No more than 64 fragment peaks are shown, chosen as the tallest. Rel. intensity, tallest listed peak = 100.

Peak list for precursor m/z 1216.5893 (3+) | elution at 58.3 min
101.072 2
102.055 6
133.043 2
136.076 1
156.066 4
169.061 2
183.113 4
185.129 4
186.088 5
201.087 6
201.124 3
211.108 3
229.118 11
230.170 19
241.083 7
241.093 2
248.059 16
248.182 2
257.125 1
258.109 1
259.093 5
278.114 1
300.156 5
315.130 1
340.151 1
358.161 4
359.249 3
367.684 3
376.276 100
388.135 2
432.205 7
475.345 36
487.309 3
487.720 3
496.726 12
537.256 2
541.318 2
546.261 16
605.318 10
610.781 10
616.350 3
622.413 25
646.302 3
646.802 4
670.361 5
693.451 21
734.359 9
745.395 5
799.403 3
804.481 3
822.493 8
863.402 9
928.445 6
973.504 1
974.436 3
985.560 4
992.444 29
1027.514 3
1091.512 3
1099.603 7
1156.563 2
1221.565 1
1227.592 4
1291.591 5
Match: [TMT6plex]-M[Oxidation]K[Succinyl]EEEVEALLAGQEDSNGC[Carbamidomethyl]INYEAFVK[TMT6plex]
Match probability: 0.90
Runners-up: -
Modified residues: a TMT 6/10/11-plex tag on the N-terminus, oxidation on M1, succinylation on K2, carbamidomethylation on C19 and a TMT 6/10/11-plex tag on K27
Chemical formula: C151[13C]8H249N35[15N]2O56S2
Calculated mass: 3646.7424 Da
Share of listed intensity explained: 91%
Bond coverage: 14 of 26
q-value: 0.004
Protein's organism: Mus musculus
Observed mass: 3646.746 Da
Order not fixed by the main ion series: M1-K2, L9-I20
Ions assigned:
101.07	imm Q
102.06	imm E
133.04	imm C(cam)
136.08	imm Y
185.13	internal AL
186.09	internal GQ
201.09	internal EA
201.12	internal EV-CO
211.11	internal EV-H2O
229.12	internal EV
230.17	tag ion
241.08	internal EE-H2O
257.13	internal AGQ
258.11	internal QE
259.09	internal EE
278.11	internal NY
300.16	internal VEA
315.13	internal GQE
340.15	internal K[Succinyl]E-H2O
358.16	internal K[Succinyl]E
359.25	y1-NH3+
367.68	b3++
376.28	y1+
388.14	internal EEE
432.21	b4++
475.35	y2+
487.72	b5-H2O++
496.73	b5++
537.26	b6-H2O++
541.32	b2-CH4SO+
546.26	b6++
605.32	b2+
610.78	b7++
622.41	y3+
646.30	b8++
646.80	b8++ isotope
670.36	b3-CH4SO+
693.45	y4+
734.36	b3+
799.40	b4-CH4SO+
804.48	y5-H2O+
822.49	y5+
863.40	b4+
928.45	b5-CH4SO+
974.44	b5-H2O+
985.56	y6+
992.44	b5+
1027.51	b6-CH4SO+
1091.51	b6+
1099.60	y7+
1156.56	b7-CH4SO+
1227.59	b8-CH4SO+
1291.59	b8+

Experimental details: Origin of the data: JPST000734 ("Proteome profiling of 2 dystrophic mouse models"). Taxonomy: Mus musculus. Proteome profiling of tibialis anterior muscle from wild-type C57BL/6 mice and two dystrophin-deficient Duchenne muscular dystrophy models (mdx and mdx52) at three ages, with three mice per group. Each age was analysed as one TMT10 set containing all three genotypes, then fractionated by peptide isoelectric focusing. Sample details: strain: C57BL/6 background; material: tibialis anterior muscle; health: mixed: healthy and Duchenne muscular dystrophy models; time: 80 weeks of age; multiplexed genotypes: wild type, mdx, mdx52 (3 mice each); fraction: IEF fraction 05. The protein sample was treated with trypsin for digestion. Which instrument and fragmentation? Q Exactive and HCD.